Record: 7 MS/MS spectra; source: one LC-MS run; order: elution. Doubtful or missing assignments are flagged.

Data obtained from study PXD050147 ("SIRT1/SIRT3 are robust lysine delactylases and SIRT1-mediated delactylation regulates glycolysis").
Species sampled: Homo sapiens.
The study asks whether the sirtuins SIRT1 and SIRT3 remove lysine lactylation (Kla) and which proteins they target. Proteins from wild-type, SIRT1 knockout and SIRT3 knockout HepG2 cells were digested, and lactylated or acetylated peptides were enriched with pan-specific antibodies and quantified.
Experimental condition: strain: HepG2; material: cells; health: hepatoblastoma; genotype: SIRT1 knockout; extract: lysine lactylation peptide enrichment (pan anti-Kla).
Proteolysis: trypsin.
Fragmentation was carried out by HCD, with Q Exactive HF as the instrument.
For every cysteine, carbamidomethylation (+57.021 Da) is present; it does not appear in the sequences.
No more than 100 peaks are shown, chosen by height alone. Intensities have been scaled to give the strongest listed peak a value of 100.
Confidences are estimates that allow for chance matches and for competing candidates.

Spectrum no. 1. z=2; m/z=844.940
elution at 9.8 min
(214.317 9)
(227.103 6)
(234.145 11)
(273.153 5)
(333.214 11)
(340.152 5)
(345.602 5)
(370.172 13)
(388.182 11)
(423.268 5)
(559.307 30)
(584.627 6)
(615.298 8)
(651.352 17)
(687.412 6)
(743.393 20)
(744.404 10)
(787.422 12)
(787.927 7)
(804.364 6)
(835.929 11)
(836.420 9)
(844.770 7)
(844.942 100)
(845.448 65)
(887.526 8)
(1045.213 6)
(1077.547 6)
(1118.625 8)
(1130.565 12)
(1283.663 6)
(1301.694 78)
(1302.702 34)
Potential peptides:
  DSGKPSTEK[Lactyl]KPEVSK, probability 55%
  DSGKPSTEKK[Lactyl]PEVSK, probability 20%
Positional isomers that this scan does not fully resolve.
Labelled peaks (top candidate): PE internal 227.10; y2 234.15; SGK internal 273.15; y3 333.21; b4-18 370.17; b4 388.18; y5 559.31; PSTEK[Lactyl] internal 615.30; y11(2+) 651.35; y6 687.41; PSTEK[Lactyl]K internal 743.39; y14(2+) 787.42; y14(2+) 13C 787.93; prec-18(2+) 835.93; prec-17(2+) 836.42; prec(2+) 844.94; prec(2+) 13C 845.45; y7 887.53; b10 1130.57; y11-18 1283.66; y11 1301.69; y11 13C 1302.70

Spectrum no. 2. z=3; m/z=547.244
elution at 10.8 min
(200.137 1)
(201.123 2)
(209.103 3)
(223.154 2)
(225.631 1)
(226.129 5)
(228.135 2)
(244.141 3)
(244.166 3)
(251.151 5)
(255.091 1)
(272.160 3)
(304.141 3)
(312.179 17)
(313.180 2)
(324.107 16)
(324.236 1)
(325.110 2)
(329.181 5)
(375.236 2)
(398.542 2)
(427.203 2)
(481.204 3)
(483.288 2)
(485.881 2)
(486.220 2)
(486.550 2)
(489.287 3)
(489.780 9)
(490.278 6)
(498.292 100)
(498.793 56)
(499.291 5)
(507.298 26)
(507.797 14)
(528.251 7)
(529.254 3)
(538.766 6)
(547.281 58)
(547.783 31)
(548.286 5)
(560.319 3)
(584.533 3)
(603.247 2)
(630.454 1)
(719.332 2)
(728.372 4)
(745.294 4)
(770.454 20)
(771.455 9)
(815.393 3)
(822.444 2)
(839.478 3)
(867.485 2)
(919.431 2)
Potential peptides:
  SPHLDDCSK[Lactyl]TDHR, probability 40%
Labelled peaks: b3-18 304.14; y2 312.18; y2 13C 313.18; y3 427.20; y11(3+) 485.88; y11(3+) 13C 486.22; y11(3+) 13C2 486.55; y4 528.25; y4 13C 529.25; y9(2+) 603.25; y5 728.37; y6 815.39

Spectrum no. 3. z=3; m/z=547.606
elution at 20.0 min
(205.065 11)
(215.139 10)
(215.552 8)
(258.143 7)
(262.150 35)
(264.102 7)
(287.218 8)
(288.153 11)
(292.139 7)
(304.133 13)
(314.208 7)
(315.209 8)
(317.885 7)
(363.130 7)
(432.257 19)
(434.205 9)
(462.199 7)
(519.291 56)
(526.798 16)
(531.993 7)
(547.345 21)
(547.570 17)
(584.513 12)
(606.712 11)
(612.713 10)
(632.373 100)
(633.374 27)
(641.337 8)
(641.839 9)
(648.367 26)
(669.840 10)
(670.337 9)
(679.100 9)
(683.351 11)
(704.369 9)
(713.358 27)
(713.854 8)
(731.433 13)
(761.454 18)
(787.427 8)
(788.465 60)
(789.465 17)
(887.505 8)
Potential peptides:
  TNSGGGDGPHISSK[Lactyl]VR, probability 35%
Labelled peaks: y9(2+) 526.80; y12(2+) 641.34; y12(2+) 13C 641.84; y5 648.37; y13(2+) 669.84; y13(2+) 13C 670.34; y14(2+) 713.36; y14(2+) 13C 713.85; y6 761.45

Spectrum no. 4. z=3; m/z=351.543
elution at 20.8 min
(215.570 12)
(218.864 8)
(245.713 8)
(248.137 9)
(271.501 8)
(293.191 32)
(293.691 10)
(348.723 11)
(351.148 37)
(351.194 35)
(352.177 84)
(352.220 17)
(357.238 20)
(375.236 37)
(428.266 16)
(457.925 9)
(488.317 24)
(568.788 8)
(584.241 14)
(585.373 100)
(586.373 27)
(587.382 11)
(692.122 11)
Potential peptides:
  LEAPGPLK[Lactyl]R, probability 40%
Labelled peaks: y4(2+) 293.19; y4(2+) 13C 293.69; y2 375.24; y3 488.32; y4 585.37; y4 13C 586.37; y4 13C2 587.38

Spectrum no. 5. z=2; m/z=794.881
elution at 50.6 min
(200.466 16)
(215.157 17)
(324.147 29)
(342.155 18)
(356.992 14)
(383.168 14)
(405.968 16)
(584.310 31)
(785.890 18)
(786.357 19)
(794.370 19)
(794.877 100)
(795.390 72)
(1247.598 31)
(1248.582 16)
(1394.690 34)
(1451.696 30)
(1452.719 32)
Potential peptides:
  HGFSDNQK[Lactyl]LWER, probability 35%
Labelled peaks: b3-18 324.15; b3 342.16; prec-17(2+) 786.36; prec(2+) 794.88; y9 1247.60; y10 1394.69; y11 1451.70

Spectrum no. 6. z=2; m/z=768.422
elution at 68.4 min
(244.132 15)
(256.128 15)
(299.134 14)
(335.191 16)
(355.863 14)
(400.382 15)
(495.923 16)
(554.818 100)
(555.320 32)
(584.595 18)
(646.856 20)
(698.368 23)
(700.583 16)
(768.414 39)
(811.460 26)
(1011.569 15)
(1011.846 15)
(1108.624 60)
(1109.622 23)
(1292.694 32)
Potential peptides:
  TAAPSPSLLYK[Lactyl]STK, probability 40%
Labelled peaks: b3 244.13; APS internal 256.13; y3 335.19; y9(2+) 554.82; y9(2+) 13C 555.32; y11(2+) 646.86; y5 698.37; prec(2+) 768.41; y6 811.46; y8 1011.57; y9 1108.62; y9 13C 1109.62; y11 1292.69

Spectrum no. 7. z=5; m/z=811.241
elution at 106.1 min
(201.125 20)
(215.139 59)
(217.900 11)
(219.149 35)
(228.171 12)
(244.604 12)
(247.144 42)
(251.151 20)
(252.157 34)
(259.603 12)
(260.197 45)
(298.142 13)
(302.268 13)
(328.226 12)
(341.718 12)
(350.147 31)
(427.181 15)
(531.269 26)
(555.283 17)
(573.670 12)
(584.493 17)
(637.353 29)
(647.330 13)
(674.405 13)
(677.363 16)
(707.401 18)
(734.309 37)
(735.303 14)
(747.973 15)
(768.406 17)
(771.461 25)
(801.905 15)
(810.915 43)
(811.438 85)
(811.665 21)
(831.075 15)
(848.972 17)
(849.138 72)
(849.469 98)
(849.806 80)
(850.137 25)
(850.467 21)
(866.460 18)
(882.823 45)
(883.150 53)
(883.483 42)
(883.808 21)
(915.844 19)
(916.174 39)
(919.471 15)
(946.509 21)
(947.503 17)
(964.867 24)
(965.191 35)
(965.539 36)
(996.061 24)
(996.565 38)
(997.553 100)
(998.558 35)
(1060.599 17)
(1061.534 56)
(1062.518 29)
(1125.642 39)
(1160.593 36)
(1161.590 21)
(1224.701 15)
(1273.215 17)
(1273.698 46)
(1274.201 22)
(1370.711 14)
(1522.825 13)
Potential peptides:
  TLLPHDPTADVFVTPAEEKPIEIQWVKPEPK[Lactyl]VDLK, probability 40%
Labelled peaks: VT internal 201.13; b2 215.14; VF-28 internal 219.15; VK internal 228.17; VF internal 247.14; y2 260.20; PAE internal 298.14; b3 328.23; PHD internal 350.15; PAEE internal 427.18; b10(2+) 531.27; y5 674.41; b6 677.36; y6 771.46; y21(3+) 849.14; y21(3+) 13C 849.47; y21(3+) 13C2 849.81; y21(3+) 13C3 850.14; y22(3+) 882.82; y22(3+) 13C 883.15; y22(3+) 13C2 883.48; y23(3+) 915.84; y23(3+) 13C 916.17; b9 946.51; y24(3+) 964.87; y16(2+) 996.06; y16(2+) 13C 996.57; y8 997.55; y8 13C 998.56; b10 1061.53; y9 1125.64; b11 1160.59; b11 13C 1161.59; y10 1224.70; y21(2+) 1273.22